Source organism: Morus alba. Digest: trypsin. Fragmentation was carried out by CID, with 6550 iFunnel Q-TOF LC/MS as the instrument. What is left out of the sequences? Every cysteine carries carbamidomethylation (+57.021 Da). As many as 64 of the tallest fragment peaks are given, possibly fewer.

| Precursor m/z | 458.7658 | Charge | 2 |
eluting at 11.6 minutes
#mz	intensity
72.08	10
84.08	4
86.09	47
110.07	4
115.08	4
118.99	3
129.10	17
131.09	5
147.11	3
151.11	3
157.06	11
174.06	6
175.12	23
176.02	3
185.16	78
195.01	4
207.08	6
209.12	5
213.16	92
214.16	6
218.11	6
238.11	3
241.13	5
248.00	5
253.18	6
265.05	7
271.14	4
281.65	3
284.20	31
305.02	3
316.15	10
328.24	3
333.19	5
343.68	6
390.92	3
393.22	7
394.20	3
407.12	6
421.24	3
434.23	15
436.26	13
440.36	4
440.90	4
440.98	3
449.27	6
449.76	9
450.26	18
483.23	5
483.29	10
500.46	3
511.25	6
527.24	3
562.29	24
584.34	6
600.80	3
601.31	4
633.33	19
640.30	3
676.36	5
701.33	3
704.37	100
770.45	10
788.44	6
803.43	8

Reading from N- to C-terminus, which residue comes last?
It is arginine (R).

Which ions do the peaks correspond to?
m/z 333.19: y3
m/z 434.23: y4
m/z 562.29: y5
m/z 281.65: y5^2
m/z 633.33: y6
m/z 704.37: y7
m/z 803.43: y8
m/z 213.16: b2
m/z 284.20: b3
m/z 483.29: b5
m/z 584.34: b6
m/z 343.68: y7-H2O^2
m/z 393.22: y8-H2O^2
m/z 185.16: a2
m/z 449.76: parent-H2O^2
m/z 450.26: parent-NH3^2
m/z 271.14: AAQ internal
m/z 72.08: imm. V
m/z 86.09: imm. L/I

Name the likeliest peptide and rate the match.
1. LVAAQTGTR, 99%

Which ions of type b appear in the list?
b2, b3, b5 and b6.

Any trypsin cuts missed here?
Missed cleavages: none.

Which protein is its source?
Ubiquitin-like protein 5 (L484_008053, W9R5S1, Morus notabilis), residues 30 to 38.